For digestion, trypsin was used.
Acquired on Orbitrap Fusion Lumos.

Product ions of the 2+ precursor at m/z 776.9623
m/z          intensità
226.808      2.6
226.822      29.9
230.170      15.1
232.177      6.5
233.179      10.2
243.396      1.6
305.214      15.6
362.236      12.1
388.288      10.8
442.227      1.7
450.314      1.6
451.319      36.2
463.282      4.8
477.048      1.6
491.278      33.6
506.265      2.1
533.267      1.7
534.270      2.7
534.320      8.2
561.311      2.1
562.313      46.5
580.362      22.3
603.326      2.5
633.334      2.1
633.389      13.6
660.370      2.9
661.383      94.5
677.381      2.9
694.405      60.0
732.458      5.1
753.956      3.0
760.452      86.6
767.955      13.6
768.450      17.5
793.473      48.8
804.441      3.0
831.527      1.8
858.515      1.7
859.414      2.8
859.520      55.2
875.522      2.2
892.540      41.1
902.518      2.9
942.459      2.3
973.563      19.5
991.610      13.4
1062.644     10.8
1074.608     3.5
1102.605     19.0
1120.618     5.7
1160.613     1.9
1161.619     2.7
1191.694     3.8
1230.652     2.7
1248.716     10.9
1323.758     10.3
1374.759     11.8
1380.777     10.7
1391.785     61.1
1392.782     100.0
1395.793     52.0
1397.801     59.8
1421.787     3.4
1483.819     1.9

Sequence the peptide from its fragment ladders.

Neutral precursor mass: 1551.910 Da, from m/z 776.9623 at charge 2+.

Reading the y ions from the C-terminus, with water plus a proton (19.018) as the start:
y1 451.319: +432.301 = K(+304.21)
y2 580.362: +129.043 = E
y3 694.405: +114.043 = N
y4 793.473: +99.068 = V
y5 892.540: +99.067 = V
y6 991.610: +99.070 = V
y7 1062.644: +71.034 = A
y8 1191.694: +129.050 = E
End of the y ladder to MH+: 361.22 = G with the terminal +304.21

b ladder, read from the N-terminal end, beginning with a proton (1.007):
b1 362.236: +361.229 = G with the terminal +304.21
b2 491.278: +129.042 = E
b3 562.313: +71.035 = A
b4 661.383: +99.070 = V
b5 760.452: +99.069 = V
b6 859.520: +99.068 = V
b7 973.563: +114.043 = N
b8 1102.605: +129.042 = E
From the end of the b ladder to the whole peptide (MH+, less water): 432.30 = K(+304.21)

The sequence assigned to this spectrum is [+304.2071]-GEAVVVNEK[+304.2071], and its computed mass is 1551.912 Da.

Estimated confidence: very strong
What each peak is:
y1 451.319
y2 580.362
y3 694.405
y4 793.473
y5 892.540
y6 991.610
y7 1062.644
y8 1191.694
b1 362.236
b2 491.278
b3 562.313
b4 661.383
b5 760.452
b6 859.520
b7 973.563
b8 1102.605
y3-NH3 677.381
y5-NH3 875.522
a2 463.282
a3 534.320
a4 633.389
a5 732.458
a6 831.527
a8 1074.608
precursor-H2O++ 767.955
precursor-NH3++ 768.450
internal-VVNE 442.227
whole tag 305.214